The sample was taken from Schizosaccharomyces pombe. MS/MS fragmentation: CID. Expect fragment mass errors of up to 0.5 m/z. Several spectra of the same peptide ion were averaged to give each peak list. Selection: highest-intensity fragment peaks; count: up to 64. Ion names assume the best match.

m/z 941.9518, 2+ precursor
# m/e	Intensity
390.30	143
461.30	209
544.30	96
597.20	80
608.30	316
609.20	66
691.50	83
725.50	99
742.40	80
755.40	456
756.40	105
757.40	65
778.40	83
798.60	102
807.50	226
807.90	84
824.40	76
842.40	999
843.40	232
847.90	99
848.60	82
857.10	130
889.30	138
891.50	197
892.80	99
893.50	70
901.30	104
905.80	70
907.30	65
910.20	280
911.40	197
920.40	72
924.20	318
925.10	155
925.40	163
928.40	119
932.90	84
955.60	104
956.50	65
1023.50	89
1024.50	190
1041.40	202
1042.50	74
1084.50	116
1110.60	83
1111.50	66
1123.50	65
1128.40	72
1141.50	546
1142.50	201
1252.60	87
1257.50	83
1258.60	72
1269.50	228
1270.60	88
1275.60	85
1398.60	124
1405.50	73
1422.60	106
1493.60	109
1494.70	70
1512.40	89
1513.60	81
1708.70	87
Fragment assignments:
y3 +SQR 390.30
y4 +A 461.30
y5 +M(ox) 608.30
y6 +F 755.40
y7 +S 842.40
y9 +EL 1084.50
y10 +G 1141.50
y11 +Q 1269.50
y12 +E 1398.60
y14 2+ +TN 807.50
y15 2+ +V 857.10
b7 742.40
b9 +GE 928.40
b10 +L 1041.40
b11 +S 1128.40
b12 +F 1275.60
b13 +M(ox) 1422.60
b14 +A 1493.60
b16 +SQ 1708.70
y7-H2O 824.40
y10-H2O 1123.50
y11-NH3 1252.60
y15-H2O 2+ 847.90
b6-NH3 597.20
b10-H2O 1023.50
b10-NH3 1024.50
b11-H2O 1110.60
b12-H2O 1257.50
b13-NH3 1405.50
prec-H2O 2+ 932.90
y5 iso1 609.20
y6 iso1 756.40
y7 iso1 843.40
b10 iso1 1042.50
y10 iso1 1142.50
y11 iso1 1270.60
Peptide call: VAVTNEQGELSFM(ox)ASQR [near certain]
Modified residues: oxidation on M13 | Chemical formula: C78H127N23O29S | Monoisotopic mass: 1881.8891 Da | Explained intensity: 66% | Cleavages seen: 13 of 16 | Protein's organism: Schizosaccharomyces pombe